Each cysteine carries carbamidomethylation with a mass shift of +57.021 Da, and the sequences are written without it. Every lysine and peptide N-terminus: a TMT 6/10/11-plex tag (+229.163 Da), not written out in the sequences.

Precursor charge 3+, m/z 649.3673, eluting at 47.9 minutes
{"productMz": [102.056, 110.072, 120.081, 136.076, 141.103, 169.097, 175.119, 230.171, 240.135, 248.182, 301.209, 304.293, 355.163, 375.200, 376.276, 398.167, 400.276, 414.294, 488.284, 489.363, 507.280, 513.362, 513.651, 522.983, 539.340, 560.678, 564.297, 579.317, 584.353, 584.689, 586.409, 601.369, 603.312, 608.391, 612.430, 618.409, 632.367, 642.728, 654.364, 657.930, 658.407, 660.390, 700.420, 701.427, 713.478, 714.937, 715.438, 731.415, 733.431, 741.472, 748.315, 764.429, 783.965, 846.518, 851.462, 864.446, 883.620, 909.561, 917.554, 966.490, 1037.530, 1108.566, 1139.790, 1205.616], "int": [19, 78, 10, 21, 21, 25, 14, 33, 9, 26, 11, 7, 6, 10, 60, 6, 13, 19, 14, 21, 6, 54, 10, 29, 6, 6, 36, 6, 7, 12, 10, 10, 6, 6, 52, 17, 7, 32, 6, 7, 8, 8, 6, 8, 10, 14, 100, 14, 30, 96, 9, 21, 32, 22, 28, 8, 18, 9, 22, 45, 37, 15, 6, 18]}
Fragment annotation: y1 at 175.119 | y3 at 375.200 | y4 at 488.284 | y5 at 601.369 | y6 at 764.429 | y7 at 851.462 | y8 at 966.490 | y9 at 1037.530 | y10 at 1108.566 | y11 at 1205.616 | y11 2+ at 603.312 | b2 at 400.276 | b3 at 513.362 | b4 at 612.430 | b5 at 741.472 | b7 at 909.561 | a5 at 713.478 | internal PAA at 240.135 | internal PAAN[Deamidated] at 355.163 | immonium E at 102.056 | immonium Y at 136.076 | whole tag at 230.171
Shortlist:
#1 GLLVEPAAN[Deamidated]SYLLAER, probability 99%
PTMs: deamidation on N9
Theoretical neutral mass: 1945.0723 Da
Mass error: +4.0 ppm
Share of listed intensity explained: 41%
Backbone bonds with an ion: 13 of 15
From protein: Protein-glutamine gamma-glutamyltransferase 2 (Tgm2, Q9WVJ6)
Species: Rattus norvegicus

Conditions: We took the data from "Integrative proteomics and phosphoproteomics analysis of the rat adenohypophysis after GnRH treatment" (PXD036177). Species: Rattus norvegicus. The protease here was trypsin. MS/MS on Q Exactive HF, fragmentation by HCD.